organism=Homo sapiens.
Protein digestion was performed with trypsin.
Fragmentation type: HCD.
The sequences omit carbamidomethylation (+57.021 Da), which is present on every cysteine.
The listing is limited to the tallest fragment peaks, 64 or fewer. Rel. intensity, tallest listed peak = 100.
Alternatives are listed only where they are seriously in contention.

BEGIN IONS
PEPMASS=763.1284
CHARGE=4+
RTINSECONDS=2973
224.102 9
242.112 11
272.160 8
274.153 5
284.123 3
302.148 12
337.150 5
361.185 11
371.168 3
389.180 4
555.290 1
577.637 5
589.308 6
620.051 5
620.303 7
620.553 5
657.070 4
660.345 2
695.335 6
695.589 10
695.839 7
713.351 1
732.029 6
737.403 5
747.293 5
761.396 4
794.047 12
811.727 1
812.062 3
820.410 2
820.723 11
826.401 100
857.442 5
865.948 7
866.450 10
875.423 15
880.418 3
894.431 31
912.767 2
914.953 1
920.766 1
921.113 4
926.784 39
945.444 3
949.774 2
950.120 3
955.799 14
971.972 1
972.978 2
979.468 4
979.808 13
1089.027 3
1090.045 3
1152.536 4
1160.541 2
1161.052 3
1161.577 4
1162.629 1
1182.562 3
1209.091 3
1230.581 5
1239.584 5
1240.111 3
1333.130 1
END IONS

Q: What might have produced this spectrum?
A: LASPGFPGEYANDQERRWTLTAPPGYR - near certain

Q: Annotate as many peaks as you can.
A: 826.401 is y21 3+, 926.784 is y24 3+, 894.431 is y23 3+, 875.423 is y22 3+, 955.799 is y25 3+, 979.808 is y26 3+ 13C, 794.047 is y20 3+, 302.148 is int(PGF), 242.112 is int(SPG), 695.589 is y24 4+ 13C, 866.450 is y14 2+ 13C, 224.102 is int(SPG-H2O), 272.160 is b3, 865.948 is y14 2+, 695.839 is y24 4+ 13C2, 732.029 is y18 3+, 589.308 is y5, 695.335 is y24 4+, 577.637 is y14 3+, 737.403 is y12 2+, 1230.581 is y21-NH3 2+, 857.442 is y8-NH3, 979.468 is y26 3+, 389.180 is int(SPGF), 761.396 is y7, 1089.027 is y18-NH3 2+, 284.123 is int(PGE), 660.345 is y6, 971.972 is y16-NH3 2+, 914.953 is y15-NH3 2+, 555.290 is b6-H2O